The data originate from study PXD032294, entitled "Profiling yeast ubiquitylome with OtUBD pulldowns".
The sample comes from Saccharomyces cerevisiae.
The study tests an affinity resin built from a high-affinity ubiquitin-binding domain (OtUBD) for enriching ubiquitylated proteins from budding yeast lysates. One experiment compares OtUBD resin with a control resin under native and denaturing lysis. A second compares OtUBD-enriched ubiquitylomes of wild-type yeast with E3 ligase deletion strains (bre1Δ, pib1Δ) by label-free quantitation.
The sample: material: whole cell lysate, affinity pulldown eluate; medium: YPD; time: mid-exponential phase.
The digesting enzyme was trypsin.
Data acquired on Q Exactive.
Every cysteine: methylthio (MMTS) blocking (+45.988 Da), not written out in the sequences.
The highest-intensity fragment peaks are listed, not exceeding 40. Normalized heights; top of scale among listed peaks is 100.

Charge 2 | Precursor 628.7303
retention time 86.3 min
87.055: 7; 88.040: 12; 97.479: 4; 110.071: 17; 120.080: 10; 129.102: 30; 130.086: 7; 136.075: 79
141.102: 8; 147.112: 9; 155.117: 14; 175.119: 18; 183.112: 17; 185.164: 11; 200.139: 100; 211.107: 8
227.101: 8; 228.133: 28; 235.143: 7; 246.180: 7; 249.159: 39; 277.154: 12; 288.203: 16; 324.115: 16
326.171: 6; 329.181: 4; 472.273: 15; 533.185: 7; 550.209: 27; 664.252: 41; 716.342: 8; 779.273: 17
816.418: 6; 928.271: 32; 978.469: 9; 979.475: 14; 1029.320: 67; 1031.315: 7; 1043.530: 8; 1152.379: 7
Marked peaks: 87.055 [a1], 88.040 [Imm-D], 175.119 [y1], 200.139 [a2], 211.107 [b2-NH3], 227.101 [internal PE], 228.133 [b2], 324.115 [y2], 329.181 [b3], 533.185 [y4-NH3], 550.209 [y4], 664.252 [y5], 779.273 [y6], 928.271 [y7], 1029.320 [y8]
Peptide matches:
1. NLTCDNPECR | 0.99
PTMs: only the fixed ones
Chemical formula: C46H77N15O18S4
Calculated monoisotopic mass: 1255.4454 Da
Precursor mass error: +0.5 ppm
Protein: Nuclear polyadenylated RNA-binding protein NAB2 (NAB2, P32505)
Residues: 374-383
Residues the ladder does not order: N1-L2, P7-E8